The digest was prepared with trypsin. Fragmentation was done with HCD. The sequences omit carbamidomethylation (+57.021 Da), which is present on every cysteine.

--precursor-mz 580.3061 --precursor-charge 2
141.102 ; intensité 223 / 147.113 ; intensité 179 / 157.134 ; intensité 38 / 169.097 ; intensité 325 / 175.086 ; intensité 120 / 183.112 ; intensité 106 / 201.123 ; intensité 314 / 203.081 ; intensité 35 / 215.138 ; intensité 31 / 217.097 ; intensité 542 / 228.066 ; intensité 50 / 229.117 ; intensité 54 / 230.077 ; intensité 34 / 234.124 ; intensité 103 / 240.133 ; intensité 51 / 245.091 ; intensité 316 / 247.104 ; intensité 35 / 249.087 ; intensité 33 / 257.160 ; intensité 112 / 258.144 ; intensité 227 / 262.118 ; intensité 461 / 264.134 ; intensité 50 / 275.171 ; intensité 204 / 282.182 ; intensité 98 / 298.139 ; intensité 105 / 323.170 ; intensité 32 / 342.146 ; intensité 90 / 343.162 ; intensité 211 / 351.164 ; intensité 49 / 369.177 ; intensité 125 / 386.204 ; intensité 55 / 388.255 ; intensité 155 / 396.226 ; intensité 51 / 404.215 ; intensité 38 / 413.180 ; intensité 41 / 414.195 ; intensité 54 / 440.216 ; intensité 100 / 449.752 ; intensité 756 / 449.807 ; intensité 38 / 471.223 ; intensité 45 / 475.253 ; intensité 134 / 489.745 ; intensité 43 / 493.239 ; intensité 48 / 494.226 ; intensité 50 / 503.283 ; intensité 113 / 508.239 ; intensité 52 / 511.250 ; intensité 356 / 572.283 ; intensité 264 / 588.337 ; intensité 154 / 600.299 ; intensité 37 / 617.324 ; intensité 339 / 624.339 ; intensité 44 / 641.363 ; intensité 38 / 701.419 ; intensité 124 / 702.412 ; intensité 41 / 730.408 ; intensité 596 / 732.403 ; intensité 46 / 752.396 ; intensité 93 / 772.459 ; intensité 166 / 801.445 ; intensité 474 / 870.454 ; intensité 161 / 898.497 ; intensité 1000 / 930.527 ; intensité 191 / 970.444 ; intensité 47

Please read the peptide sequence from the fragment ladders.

Neutral mass 1158.598 Da (precursor m/z 580.3061, 2+).

Stepping through the y ions from the C-terminus, beginning from water plus a proton (19.018):
y1 147.113: +128.095 = K
y2 275.171: +128.058 = Q
y3 388.255: +113.084 = L/I
y4 503.283: +115.028 = D
y5 617.324: +114.041 = N
y6 730.408: +113.084 = L/I
y7 801.445: +71.037 = A
y8 898.497: +97.052 = P
Final y -> MH+: 261.11 = possibly F + N

From these steps alone: [261.11]PALNDLQK. Mass does not tell L from I, so L stands for either.

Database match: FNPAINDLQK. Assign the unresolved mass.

FN weighs 261.111, for the gap of 261.11.
Calculated mass 1158.603 Da; observed 1158.598 Da.

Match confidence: 0.90
Assignments: 147.11 -> y1, 275.17 -> y2, 388.26 -> y3, 503.28 -> y4, 617.32 -> y5, 730.41 -> y6, 801.45 -> y7, 898.50 -> y8, 449.75 -> y8^2+, 262.12 -> b2, 257.16 -> y2-H2O, 258.14 -> y2-NH3, 600.30 -> y5-NH3, 245.09 -> b2-NH3, 342.15 -> b3-NH3, 413.18 -> b4-NH3, 234.12 -> a2, 141.10 -> internal PA-CO, 169.10 -> internal PA, 230.08 -> internal ND, 282.18 -> internal PAI, 343.16 -> internal IND, 396.23 -> internal NPAI, 414.20 -> internal AIND, 471.22 -> internal NDLQ, 511.25 -> internal PAIND
Probable second peptide in the scan: EVSAALLAEQK (2+, m/z 579.82): 229.12 -> b2, 404.22 -> y3, 475.25 -> y4, 588.34 -> y5, 701.42 -> y6, 772.46 -> y7, 930.53 -> y9